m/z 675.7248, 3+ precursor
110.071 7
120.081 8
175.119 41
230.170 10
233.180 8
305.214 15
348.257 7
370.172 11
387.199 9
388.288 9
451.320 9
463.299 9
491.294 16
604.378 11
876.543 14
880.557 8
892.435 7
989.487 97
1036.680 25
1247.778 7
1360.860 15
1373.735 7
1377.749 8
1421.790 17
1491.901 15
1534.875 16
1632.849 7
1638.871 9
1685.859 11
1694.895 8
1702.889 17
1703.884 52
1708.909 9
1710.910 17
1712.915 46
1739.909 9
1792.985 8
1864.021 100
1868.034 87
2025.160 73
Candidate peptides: {"[TMTpro]-WLK[TMTpro]PGGLMFPDR": "confident"}
Mods: a TMTpro tag on the N-terminus and a TMTpro tag on K3; Elemental formula: C83[13C]14H151N19[15N]4O21S; Monoisotopic mass: 2024.1527 Da; Explained intensity: 46%; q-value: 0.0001; Observed mass: 2024.153 Da; Order not shown by the fragments: P10-D11
Assigned peaks: 120.081 = immonium F, 175.119 = y1, 305.214 = intact tag, 370.172 = y3-NH3, 387.199 = y3, 463.299 = a1, 491.294 = b1, 604.378 = b2, 892.435 = y8, 989.487 = y9, 1036.680 = b3, 1247.778 = b6, 1360.860 = b7, 1421.790 = y10, 1491.901 = b8, 1534.875 = y11, 2025.160 = prec

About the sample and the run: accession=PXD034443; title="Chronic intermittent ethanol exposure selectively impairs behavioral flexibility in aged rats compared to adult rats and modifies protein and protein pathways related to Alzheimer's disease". Sample: Rattus norvegicus. Recorded for this sample: material: hippocampus; time: aged (70 weeks old at start); tmt mix: ethanol gavage and water gavage rats; fraction: 3. Digestion was done with trypsin. Measurements were performed with Q Exactive HF as the instrument.